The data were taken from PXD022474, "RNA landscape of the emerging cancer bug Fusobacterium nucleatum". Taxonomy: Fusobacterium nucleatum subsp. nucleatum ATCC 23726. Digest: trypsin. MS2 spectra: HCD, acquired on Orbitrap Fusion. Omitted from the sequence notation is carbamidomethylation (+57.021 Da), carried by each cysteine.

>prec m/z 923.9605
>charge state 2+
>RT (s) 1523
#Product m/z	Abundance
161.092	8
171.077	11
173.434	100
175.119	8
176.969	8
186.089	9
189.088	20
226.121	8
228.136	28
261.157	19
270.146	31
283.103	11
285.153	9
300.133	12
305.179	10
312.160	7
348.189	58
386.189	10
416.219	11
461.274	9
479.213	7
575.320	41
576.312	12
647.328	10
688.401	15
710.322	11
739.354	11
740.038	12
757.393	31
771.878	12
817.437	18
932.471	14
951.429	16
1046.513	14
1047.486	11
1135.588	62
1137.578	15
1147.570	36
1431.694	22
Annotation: 161.09 a2 | 171.08 b2-H2O | 186.09 QG internal | 189.09 b2 | 228.14 VQ internal | 261.16 y2 | 270.15 b3-H2O | 300.13 QGN internal | 348.19 y3 | 416.22 b4 | 461.27 y4 | 575.32 y5 | 688.40 y6 | 771.88 y14-NH3(2+) | 817.44 y7 | 932.47 y8 | 1046.51 y9 | 1147.57 y10 | 1431.69 y13
Sequences that fit:
1. STVQGNLTNDEINISNK, probability 99%
PTMs: none | Elemental formula: C75H127N23O31 | Calculated mass: 1845.9068 Da | Matched intensity: 51% | Bond coverage: 11 of 16 | Protein match: BD-FAE-like domain-containing protein (HMPREF0397_0259, D5RAM4) | Residues: 276-292 | Protein's organism: Fusobacterium nucleatum | Order not fixed by the main ion series: S1-T2, V3-Q4, G5-L7, N16-K17